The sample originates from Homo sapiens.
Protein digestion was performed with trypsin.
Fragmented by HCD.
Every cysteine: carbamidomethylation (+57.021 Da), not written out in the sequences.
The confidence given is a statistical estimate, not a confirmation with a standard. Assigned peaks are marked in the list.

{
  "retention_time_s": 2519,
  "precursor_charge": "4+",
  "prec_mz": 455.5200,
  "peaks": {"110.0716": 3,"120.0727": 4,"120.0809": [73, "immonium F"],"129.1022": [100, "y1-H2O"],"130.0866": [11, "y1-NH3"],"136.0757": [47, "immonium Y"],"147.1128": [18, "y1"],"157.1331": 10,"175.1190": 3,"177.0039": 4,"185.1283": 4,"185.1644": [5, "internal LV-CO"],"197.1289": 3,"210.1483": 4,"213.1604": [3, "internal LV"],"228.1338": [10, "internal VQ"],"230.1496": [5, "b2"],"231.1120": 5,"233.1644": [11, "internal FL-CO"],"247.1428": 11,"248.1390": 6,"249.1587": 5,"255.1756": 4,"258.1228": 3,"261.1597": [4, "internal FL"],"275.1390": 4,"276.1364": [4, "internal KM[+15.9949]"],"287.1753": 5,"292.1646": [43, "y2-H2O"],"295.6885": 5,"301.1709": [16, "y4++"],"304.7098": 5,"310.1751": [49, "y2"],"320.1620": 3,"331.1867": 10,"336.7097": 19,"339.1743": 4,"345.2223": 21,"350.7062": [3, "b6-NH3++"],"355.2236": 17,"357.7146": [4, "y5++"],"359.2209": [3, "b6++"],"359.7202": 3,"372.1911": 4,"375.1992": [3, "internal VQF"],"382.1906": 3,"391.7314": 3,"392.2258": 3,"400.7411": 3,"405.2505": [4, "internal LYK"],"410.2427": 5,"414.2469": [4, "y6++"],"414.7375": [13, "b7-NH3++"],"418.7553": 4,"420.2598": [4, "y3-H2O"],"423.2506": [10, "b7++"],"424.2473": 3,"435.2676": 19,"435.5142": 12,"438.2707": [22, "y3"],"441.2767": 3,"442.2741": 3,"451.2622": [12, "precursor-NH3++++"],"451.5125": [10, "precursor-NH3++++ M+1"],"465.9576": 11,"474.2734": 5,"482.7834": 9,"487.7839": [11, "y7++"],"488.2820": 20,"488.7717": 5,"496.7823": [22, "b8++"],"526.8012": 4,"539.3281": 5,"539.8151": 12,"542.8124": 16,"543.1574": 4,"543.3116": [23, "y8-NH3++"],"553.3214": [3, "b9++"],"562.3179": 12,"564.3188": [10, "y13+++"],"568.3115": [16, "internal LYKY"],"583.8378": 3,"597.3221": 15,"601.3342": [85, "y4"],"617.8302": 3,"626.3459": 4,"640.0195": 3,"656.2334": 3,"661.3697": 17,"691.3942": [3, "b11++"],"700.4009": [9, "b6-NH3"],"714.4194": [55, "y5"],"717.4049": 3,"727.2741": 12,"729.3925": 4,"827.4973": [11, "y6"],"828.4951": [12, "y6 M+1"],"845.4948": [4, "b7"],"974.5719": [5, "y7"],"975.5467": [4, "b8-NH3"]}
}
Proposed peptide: KTKM[+15.9949]LVQFLLYKYK
Confidence in the match: 99%
Other contenders: none in contention
PTMs: oxidation on M4
Chemical formula: C88H143N19O20S
Monoisotopic mass: 1818.0477 Da
Bonds covered: 10 of 13
Protein match: Melanoma-associated antigen B4 (MAGEB4, O15481)
Residues: 112-125
Organism: Homo sapiens
Neutral mass: 1818.051 Da